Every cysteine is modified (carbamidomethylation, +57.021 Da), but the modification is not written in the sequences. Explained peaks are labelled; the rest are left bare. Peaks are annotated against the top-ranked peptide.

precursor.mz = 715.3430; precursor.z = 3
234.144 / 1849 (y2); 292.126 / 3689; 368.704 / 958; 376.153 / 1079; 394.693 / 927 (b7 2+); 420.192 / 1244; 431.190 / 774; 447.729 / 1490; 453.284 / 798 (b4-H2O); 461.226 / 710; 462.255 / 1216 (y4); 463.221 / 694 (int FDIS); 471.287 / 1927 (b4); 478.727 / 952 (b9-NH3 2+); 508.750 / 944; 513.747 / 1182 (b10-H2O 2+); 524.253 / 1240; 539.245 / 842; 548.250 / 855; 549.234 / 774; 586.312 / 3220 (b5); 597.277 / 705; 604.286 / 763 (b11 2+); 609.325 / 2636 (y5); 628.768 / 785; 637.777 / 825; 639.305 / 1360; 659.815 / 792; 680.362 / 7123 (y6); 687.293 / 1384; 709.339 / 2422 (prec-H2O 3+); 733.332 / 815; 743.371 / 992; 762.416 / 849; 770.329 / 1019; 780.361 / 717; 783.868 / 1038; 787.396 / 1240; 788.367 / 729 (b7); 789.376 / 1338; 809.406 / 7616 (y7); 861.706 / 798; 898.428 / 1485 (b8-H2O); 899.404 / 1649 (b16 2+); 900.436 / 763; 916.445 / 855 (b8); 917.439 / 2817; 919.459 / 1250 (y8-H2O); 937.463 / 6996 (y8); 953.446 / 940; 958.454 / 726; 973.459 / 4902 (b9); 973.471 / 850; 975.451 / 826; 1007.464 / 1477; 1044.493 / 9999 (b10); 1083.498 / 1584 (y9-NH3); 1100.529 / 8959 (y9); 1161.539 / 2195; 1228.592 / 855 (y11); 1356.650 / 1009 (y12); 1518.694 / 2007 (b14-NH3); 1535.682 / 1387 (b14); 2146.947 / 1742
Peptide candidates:
- KQTIDN[Deamidated]SQGAYQEAFDISK, probability 0.80
- KQTIDNSQ[Deamidated]GAYQEAFDISK, probability 0.15
Protein: 14-3-3 protein theta (YWHAQ, P27348)

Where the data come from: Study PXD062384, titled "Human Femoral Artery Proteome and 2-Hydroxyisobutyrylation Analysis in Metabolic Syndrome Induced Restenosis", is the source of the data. The sample under study is from Homo sapiens. enzyme=trypsin. The peptides were measured on timsTOF Pro. The peak lists were processed by MaxQuant, which moves fragments of known charge to their 1+ m/z.